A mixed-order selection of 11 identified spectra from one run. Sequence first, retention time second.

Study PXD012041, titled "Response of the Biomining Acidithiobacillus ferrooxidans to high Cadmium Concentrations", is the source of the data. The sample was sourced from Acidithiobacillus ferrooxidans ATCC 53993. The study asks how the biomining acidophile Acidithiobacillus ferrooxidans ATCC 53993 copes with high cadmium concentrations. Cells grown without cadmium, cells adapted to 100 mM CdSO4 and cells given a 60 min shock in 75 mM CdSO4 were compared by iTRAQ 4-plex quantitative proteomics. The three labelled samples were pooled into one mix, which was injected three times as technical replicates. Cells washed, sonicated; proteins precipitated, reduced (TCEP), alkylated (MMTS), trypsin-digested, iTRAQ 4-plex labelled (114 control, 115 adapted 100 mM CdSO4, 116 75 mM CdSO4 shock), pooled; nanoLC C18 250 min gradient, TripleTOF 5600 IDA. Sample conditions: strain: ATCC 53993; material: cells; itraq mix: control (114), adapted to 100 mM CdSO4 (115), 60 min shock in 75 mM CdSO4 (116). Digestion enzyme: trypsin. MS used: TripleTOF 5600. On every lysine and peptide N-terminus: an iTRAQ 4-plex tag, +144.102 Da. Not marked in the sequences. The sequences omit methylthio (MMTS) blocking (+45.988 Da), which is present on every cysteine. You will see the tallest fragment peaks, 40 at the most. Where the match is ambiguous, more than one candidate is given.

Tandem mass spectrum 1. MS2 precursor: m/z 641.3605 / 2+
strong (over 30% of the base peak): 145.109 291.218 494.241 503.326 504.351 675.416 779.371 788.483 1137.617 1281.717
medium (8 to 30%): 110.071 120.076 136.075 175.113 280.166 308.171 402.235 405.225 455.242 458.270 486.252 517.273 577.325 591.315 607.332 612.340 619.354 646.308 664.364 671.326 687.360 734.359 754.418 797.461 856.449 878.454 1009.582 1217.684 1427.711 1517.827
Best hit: YADIGDVIK
ID confidence: 0.99
Annotation:
mz,ion
136.075,Imm-Y
291.218,y1
308.171,b1
494.241,b3
607.332,b4
675.416,y5
779.371,b6
878.454,b7
Eluted at 84.2 min

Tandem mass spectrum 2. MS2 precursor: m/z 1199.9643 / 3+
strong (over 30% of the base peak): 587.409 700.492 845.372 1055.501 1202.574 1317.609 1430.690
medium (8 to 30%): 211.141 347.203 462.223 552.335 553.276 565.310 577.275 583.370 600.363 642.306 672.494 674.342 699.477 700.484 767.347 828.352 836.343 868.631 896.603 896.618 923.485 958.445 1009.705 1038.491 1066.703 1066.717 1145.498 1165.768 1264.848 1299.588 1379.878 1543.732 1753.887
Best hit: KLGIPVIGVVDSNCDPLLIDFPIPGNDDATR
ID confidence: 0.99
Annotation:
mz,ion
211.141,int IP
347.203,y3
462.223,y4
552.335,int PLLID
587.409,b3
672.494,a4
700.492,b4
828.352,y8-17
845.372,y8
896.618,b6
958.445,y9
1009.705,b7
1038.491,y10-17
1055.501,y10
1066.717,b8
1165.768,b9
1202.574,y11
1264.848,b10
1299.588,y12-18
1317.609,y12
1379.878,b11
1430.690,y13
1753.887,y16
Eluted at 188.1 min

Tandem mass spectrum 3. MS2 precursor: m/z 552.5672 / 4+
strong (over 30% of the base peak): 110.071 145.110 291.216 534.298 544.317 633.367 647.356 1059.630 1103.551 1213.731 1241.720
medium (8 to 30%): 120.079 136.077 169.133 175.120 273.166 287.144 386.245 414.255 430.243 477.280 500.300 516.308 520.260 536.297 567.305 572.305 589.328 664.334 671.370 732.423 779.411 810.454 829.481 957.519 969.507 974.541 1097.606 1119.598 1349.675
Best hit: QLLGDRFIPGHPVVGGEK
ID confidence: 0.99
Annotation:
mz,ion
110.071,Imm-H
120.079,Imm-F
145.110,whole tag
273.166,b1
291.216,y1
386.245,b2
477.280,y3
534.298,y4
544.317,b8^2+
633.367,y5
671.370,b5
732.423,y6
810.454,b6-17
829.481,y7
957.519,b7-17
974.541,b7
1241.720,b10
Eluted at 89.5 min

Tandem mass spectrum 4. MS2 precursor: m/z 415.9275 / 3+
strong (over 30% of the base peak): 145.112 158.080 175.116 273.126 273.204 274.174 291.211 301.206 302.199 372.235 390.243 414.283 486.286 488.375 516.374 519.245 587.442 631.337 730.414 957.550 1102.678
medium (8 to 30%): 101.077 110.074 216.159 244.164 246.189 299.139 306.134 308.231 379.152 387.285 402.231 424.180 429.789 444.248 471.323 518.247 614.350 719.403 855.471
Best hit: VKVLEVDR
ID confidence: 0.99
Annotation:
mz,ion
175.116,y1
308.231,b3^2+
488.375,a2
516.374,b2
518.247,y4
587.442,a3
631.337,y5
730.414,y6
Eluted at 52.8 min

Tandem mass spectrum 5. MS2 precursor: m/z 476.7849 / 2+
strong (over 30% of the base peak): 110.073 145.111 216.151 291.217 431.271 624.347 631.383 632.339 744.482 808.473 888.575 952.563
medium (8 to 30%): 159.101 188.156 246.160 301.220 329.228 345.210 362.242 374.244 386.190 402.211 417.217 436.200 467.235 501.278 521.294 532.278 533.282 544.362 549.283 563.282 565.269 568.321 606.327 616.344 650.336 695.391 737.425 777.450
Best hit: IAHIQAR
ID confidence: 0.95
Annotation:
mz,ion
110.073,Imm-H
145.111,whole tag
246.160,y2
329.228,b2
345.210,b5-18^2+
624.347,y5
695.391,y6
Eluted at 47.6 min

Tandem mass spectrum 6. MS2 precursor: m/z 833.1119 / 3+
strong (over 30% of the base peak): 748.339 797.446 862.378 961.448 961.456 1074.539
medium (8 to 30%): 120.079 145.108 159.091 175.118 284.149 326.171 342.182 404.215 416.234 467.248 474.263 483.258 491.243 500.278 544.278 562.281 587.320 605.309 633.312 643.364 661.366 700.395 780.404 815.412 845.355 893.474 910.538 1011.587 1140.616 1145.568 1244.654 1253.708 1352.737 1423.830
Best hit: QMSAADNVLAVLETLPLSPVER
ID confidence: 0.99
Annotation:
mz,ion
145.108,whole tag
175.118,y1
326.171,int PVE
404.215,b2
483.258,y4-17
491.243,b3
500.278,y4
562.281,b4
587.320,y5
633.312,b5
700.395,y6
748.339,b6
797.446,y7
845.355,b7-17
862.378,b7
910.538,y8
961.456,b8
1011.587,y9
1074.539,b9
1140.616,y10
1145.568,b10
1244.654,b11
1253.708,y11
1423.830,y13
Eluted at 188.5 min

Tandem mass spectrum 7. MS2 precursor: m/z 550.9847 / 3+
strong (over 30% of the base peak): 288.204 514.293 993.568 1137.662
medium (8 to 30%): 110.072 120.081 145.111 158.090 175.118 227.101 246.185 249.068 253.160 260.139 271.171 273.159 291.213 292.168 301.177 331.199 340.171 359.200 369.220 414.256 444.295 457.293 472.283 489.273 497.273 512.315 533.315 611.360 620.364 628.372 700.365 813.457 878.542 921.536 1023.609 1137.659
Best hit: DVLRPLLADPELR
ID confidence: 0.99
Annotation:
mz,ion
158.090,y1-17
175.118,y1
227.101,int PE
260.139,b1
271.171,y2-17
288.204,y2
359.200,b2
444.295,a3
472.283,b3
497.273,y4-17
514.293,y4
611.360,b4-17
700.365,y6
813.457,y7
1137.662,b9
Eluted at 108.2 min

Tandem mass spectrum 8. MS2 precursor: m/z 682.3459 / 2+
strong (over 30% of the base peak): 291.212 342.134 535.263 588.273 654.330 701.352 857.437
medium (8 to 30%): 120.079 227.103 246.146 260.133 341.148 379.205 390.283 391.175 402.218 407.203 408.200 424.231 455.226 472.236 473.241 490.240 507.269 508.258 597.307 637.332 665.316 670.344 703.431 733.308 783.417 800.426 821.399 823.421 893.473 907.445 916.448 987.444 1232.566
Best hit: DFQFPIPENL
ID confidence: 0.99
Annotation:
mz,ion
120.079,Imm-F
246.146,y2
260.133,b1
379.205,a2
407.203,b2
472.236,y4
507.269,a3
535.263,b3
665.316,b4-17
Eluted at 148.2 min

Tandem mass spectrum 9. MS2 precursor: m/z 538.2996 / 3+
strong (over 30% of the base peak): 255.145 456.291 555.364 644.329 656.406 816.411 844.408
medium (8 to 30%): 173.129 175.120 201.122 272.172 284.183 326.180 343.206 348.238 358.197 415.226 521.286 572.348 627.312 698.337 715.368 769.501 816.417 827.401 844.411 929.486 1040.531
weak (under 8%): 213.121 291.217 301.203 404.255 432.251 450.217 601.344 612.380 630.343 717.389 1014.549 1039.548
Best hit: RMPDAEITVIAPR
ID confidence: 0.99
Annotation:
mz,ion
173.129,int TV-28
175.120,y1
201.122,int TV
255.145,y2-17
272.172,y2
326.180,y3-17
343.206,y3
404.255,a2
415.226,b2-17
432.251,b2
456.291,y4
555.364,y5
627.312,b4-17
644.329,b4
656.406,y6
698.337,b5-17
715.368,b5
769.501,y7
816.417,a6
844.411,b6
1040.531,b8-18
Eluted at 82.8 min

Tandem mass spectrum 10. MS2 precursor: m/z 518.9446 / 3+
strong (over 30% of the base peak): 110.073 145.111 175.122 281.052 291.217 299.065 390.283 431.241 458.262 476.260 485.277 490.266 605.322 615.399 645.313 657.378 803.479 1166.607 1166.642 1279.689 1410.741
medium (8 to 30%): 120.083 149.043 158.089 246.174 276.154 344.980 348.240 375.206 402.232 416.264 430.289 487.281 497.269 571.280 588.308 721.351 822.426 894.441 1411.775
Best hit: MLSFEENLRK
ID confidence: 0.90
Annotation:
mz,ion
120.083,Imm-F
276.154,b1
291.217,y1
430.289,y2-17
458.262,b3-18
476.260,b3
605.322,b4-18
803.479,y5
1166.642,y8
1279.689,y9
Eluted at 82.5 min

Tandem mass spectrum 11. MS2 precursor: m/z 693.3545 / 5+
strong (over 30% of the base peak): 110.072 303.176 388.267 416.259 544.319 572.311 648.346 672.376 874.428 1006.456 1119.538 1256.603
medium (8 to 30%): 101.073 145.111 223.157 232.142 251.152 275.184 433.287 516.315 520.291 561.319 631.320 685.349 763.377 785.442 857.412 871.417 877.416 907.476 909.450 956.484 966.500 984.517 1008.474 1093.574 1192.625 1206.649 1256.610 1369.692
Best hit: SALQQSDVLVSDRNPTTHLHLENDQMTLR
ID confidence: 0.99
Annotation:
mz,ion
110.072,Imm-H
232.142,b1
275.184,a2
303.176,b2
388.267,a3
416.259,b3
520.291,y4
544.319,b4
631.320,y5-17
648.346,y5
672.376,b5
685.349,y11^2+
763.377,y6
857.412,b7-17
874.428,b7
877.416,y7
956.484,b8-17
1006.456,y8
1119.538,y9
1256.603,y10
1369.692,y11
Eluted at 102.4 min